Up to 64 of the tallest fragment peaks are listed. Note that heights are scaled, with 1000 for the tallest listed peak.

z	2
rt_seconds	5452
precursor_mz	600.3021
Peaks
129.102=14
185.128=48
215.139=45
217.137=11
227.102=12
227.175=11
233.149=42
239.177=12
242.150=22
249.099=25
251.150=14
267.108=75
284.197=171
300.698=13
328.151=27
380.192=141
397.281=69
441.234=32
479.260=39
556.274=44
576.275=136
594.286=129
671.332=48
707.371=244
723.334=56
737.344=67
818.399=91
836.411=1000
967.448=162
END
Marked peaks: 233.149: y2 +LT, 267.108: b2 +EH, 380.192: b3 +I, 479.260: b4 +V, 594.286: b5 +D, 707.371: b6 +L, 836.411: b7 +E, 967.448: b8 +M, 215.139: y2-H2O, 249.099: b2-H2O, 576.275: b5-H2O, 818.399: b7-H2O, 251.150: internal-HI
Ranked matches:
- EHIVDLEMLT, probability 99%
Calculated monoisotopic mass: 1198.5904 Da
Precursor error: -0.6 ppm
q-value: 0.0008
Protein: EGF-containing fibulin-like extracellular matrix protein 1 (EFEMP1, Q12805)
Protein positions: 460-469
Species: Homo sapiens
Observed mass: 1198.590 Da
Cleavage: one end was not made by the enzyme
Residues whose order the peaks leave open: E1-H2, L9-T10

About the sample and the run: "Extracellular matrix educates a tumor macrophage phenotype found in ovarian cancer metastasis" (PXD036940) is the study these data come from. Biological source: Homo sapiens. The study asks whether the tumor extracellular matrix directly educates tumor-associated macrophage phenotypes in ovarian cancer omental metastasis. Patient metastatic tissues were decellularized, and their ECM composition was profiled by ECM-focused proteomics; these profiles were grouped into ECM composition groups and related to disease score and immune cell counts. Monocytes were then cultured on the decellularized tissues. The sample: clinical group: ovarian cancer metastasis; extract: ECM enrichment, urea solubilization, trypsin digest. The protein sample was treated with trypsin for digestion. Acquisition was done on Q Exactive.